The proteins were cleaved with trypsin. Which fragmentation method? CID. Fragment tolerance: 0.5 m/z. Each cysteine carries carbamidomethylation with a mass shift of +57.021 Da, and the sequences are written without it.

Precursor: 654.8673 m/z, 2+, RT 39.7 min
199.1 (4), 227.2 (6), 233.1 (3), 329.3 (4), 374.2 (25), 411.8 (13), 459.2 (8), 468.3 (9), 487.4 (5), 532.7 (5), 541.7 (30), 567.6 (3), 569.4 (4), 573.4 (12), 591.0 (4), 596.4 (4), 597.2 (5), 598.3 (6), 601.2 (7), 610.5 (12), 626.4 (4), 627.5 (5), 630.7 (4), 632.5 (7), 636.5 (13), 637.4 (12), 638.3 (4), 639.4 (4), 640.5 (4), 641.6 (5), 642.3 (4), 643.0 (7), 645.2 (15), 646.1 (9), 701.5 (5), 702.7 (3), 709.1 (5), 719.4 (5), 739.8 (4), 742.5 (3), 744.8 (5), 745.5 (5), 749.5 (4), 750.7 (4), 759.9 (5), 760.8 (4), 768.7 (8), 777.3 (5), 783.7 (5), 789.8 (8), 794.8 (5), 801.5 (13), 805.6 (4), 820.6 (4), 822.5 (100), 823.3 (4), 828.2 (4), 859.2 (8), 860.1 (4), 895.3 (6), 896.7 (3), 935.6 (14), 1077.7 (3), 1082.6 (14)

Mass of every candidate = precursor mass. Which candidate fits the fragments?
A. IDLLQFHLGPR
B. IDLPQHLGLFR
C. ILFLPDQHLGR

ILFLPDQHLGR, listed as C. For the b and y ions, the match counts are 3 for A, 3 for B and 13 for C.

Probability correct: 0.99
Assigned peaks: 610.5 is y5, 822.5 is y7 +PD, 411.8 is y7²⁺, 935.6 is y8 +L, 468.3 is y8²⁺, 1082.6 is y9 +F, 541.7 is y9²⁺, 227.2 is b2 +IL, 374.2 is b3 +F, 487.4 is b4 +L, 1077.7 is b9, 199.1 is a2, 459.2 is a4 or y8-H2O²⁺, 823.3 is y7 13C